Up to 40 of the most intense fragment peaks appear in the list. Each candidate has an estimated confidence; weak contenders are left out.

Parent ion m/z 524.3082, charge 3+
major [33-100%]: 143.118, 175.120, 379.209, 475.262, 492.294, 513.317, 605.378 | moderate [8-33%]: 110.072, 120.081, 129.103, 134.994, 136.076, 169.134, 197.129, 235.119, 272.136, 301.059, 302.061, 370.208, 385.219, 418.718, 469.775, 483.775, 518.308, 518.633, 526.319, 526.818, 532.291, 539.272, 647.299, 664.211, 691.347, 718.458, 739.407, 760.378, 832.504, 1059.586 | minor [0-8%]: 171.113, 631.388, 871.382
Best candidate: RDIKPENLLLGFR - 99%
Modified residues: none; Molecular formula: C71H119N21O19; Matched intensity: 64%; Backbone bonds with an ion: 9 of 12; Protein: Aurora kinase C (AURKC, Q9UQB9)
Assigned peaks: 492.294 -> y4; 605.378 -> y5; 379.209 -> y3; 143.118 -> int. LG-28; 513.317 -> b4; 175.120 -> y1; 475.262 -> y4-17; 483.775 -> b8^2; 832.504 -> y7; 418.718 -> b7-17^2; 120.081 -> imm. F; 518.633 -> parent-17^3; 718.458 -> y6; 272.136 -> b2; 385.219 -> b3; 370.208 -> b6^2; 518.308 -> parent-18^3; 739.407 -> b6; 171.113 -> int. LG

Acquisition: Taxonomy: Homo sapiens. How were the ions fragmented? By HCD.